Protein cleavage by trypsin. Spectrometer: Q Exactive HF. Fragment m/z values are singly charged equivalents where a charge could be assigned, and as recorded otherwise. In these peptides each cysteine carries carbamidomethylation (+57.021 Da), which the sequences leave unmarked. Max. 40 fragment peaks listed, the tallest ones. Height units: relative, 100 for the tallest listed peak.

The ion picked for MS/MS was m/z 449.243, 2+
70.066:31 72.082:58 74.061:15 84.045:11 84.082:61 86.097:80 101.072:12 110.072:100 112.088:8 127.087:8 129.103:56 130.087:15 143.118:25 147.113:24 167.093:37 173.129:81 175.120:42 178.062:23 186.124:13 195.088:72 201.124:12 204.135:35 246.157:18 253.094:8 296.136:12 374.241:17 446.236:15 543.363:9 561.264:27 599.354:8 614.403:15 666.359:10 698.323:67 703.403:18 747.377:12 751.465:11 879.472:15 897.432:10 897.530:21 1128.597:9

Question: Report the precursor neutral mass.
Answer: The calculation (m/z − 1.00728) × 2 returns 896.471 Da.

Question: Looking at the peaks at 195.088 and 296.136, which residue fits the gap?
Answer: Subtraction gives 101.048, which matches the residue mass of threonine (T) (101.048).

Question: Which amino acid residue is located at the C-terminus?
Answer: Lysine [K].

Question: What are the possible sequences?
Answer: GHTLDGLGK (0.99)

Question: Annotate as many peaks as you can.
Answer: T immonium 74.061; K-NH3 immonium 84.082; L/I immonium 86.097; H immonium 110.072; y1-H2O 129.103; y1-NH3 130.087; y1 147.113; a2 167.093; y2-H2O 186.124; b2 195.088; y2 204.135; b3 296.136; y4 374.241; y7 703.403

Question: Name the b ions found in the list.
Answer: b2 and b3.